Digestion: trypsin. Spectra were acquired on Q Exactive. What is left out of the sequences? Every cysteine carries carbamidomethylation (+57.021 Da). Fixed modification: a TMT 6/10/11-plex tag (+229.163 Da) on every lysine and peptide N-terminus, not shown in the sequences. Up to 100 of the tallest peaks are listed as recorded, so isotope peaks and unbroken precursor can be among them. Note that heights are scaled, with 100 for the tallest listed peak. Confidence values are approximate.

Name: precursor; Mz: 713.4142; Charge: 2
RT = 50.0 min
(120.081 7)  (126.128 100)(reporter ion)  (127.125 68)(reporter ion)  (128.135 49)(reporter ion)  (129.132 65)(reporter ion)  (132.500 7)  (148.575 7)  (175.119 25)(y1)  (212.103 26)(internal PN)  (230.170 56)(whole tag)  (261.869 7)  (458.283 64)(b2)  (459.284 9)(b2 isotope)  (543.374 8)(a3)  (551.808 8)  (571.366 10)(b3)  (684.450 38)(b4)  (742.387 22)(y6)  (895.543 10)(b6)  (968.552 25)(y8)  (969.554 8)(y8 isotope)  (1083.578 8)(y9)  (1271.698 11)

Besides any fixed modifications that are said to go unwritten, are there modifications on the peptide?
No modification to report.

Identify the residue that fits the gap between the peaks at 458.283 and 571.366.
The interval measures 113.083 and matches leucine or isoleucine (L/I), residue mass 113.084.

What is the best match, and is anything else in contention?
IDIIPNVQER
Conf.: high

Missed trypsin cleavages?
No missed sites.

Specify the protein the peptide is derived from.
Heat shock protein HSP 90-beta (hsp90ab1, O57521), residues 72 to 81.